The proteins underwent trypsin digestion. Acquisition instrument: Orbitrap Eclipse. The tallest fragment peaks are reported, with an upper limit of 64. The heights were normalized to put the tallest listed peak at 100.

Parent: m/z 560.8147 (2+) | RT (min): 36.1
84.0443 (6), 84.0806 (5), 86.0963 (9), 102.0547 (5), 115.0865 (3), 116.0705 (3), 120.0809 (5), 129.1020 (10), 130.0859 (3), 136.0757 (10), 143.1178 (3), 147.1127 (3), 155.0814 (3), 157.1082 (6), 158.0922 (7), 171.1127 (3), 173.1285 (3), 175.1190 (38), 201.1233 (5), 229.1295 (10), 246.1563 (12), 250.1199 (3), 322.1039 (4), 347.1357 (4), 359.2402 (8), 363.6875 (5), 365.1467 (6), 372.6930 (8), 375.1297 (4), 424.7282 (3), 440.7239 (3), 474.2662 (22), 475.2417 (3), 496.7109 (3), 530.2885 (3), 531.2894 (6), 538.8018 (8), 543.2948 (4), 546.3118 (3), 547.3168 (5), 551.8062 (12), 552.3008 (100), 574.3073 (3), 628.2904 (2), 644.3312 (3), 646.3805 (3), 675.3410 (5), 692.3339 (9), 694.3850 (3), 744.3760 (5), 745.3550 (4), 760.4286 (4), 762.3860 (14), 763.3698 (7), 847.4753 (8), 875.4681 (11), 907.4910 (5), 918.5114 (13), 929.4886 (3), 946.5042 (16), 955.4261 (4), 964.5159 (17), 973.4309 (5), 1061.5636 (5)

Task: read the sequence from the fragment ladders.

The uncharged mass of the precursor at m/z 560.8147 (2+) is 1119.615 Da.

Reading from the C-terminal end, the y series starts at water plus a proton (19.018):
y1 175.1190: +156.1012 = R
y2 246.1563: +71.0373 = A
y3 359.2402: +113.0839 = L/I
y5 547.3168: +188.0766 = a gap, perhaps G + M, or S + T
y6 646.3805: +99.0637 = V
y7 760.4286: +114.0481 = N
y8 907.4910: +147.0624 = F
y9 964.5159: +57.0249 = G
From the last y ion up to MH+: 156.11 = R

b-ion ladder, read starting at the N-terminus, from a single proton (1.007):
b ion 475.2417: +474.2344 = a gap that this step does not resolve
b ion 574.3073: +99.0656 = V
b ion 762.3860: +188.0787 = a gap, perhaps G + M, or S + T
b ion 875.4681: +113.0821 = L/I
b ion 946.5042: +71.0361 = A
From the end of the b ladder to the whole peptide (MH+, less water): 156.11 = R

Reading, N- to C-terminus: RGFNV[188.0787 Da]LAR (unresolved stretches are given as masses). I and L are not distinguished.

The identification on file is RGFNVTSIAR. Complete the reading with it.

The gap of 188.0787 is TS, calculated 188.080.
Its calculated mass is 1119.615 Da, and the precursor gives 1119.615.

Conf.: 0.99
Ions assigned: 86.0963 imm(L/I), 120.0809 imm(F), 157.1082 y1-H2O, 158.0922 y1-NH3, 173.1285 VT-CO internal, 175.1190 y1, 201.1233 VT internal, 229.1295 y2-NH3, 246.1563 y2, 359.2402 y3, 372.6930 b7-H2O++, 475.2417 b4, 530.2885 y5-NH3, 546.3118 a5, 547.3168 y5, 551.8062 prec-H2O++, 552.3008 prec-NH3++, 574.3073 b5, 646.3805 y6, 744.3760 b7-H2O, 745.3550 b7-NH3, 760.4286 y7, 762.3860 b7, 847.4753 a8, 875.4681 b8, 907.4910 y8, 918.5114 a9, 929.4886 b9-NH3, 946.5042 b9, 964.5159 y9